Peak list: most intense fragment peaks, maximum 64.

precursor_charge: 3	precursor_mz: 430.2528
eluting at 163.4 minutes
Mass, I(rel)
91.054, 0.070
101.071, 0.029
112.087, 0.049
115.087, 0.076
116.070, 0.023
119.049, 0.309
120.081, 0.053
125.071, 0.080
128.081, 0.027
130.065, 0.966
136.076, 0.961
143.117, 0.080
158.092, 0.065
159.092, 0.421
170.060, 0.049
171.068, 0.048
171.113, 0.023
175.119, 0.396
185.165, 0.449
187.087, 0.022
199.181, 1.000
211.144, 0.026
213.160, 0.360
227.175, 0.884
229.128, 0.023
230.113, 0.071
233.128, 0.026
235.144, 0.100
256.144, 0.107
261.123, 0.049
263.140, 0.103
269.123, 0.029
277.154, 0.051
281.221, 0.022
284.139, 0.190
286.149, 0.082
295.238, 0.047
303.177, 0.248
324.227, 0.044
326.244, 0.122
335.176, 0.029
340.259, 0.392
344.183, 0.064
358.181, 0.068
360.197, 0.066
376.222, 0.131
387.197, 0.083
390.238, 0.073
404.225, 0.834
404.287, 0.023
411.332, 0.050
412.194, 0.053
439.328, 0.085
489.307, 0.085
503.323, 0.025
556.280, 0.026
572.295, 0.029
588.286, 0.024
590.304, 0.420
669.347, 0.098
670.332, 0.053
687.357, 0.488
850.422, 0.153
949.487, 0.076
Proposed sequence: LLIVYPWTQR
Estimated probability: 99%
Chemical formula: C63H97N15O14 | Monoisotopic mass: 1287.7339 Da | Mass error: +2.0 ppm | Cleavages seen: 8 of 9 | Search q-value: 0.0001 | Observed mass: 1287.737 Da | Residues whose order the peaks leave open: none
Fragment matches:
a2: 199.18
Y immonium: 136.08
b2: 227.18
y3: 404.23
y5: 687.36
internal IV-CO: 185.17
W immonium: 159.09
y4: 590.30
y1: 175.12
b3: 340.26
internal IV: 213.16
y2: 303.18
internal PW: 284.14
y6: 850.42
internal IVY: 376.22
internal LIV: 326.24
internal PW-CO: 256.14
internal VY: 263.14
internal VY-CO: 235.14
y5-H2O: 669.35
internal LIVY: 489.31
b4: 439.33
y3-NH3: 387.20
y2-NH3: 286.15
y7: 949.49
internal TQ: 230.11
y1-NH3: 158.09
y5++: 344.18
y5-NH3: 670.33
a4: 411.33
R-NH3 immonium: 112.09
internal YP: 261.12
y5-H2O++: 335.18
Q immonium: 101.07
y4-H2O: 572.30
internal YP-CO: 233.13

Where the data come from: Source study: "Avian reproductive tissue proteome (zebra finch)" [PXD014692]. The specimen is from Taeniopygia guttata. The study characterises the germline-restricted chromosome (GRC) of the zebra finch and tests whether GRC-linked gene paralogs are translated. Testes from seven males and ovaries from two females were analysed by gel-fractionated shotgun proteomics, searching for peptides specific to GRC-linked versus autosomal paralogs. Conditions of this sample: run type: fraction series; extract: RIPA buffer protein extract, SDS-PAGE in-gel tryptic digest. The peptides result from digestion with trypsin. Instrument: Q Exactive; fragmentation: HCD.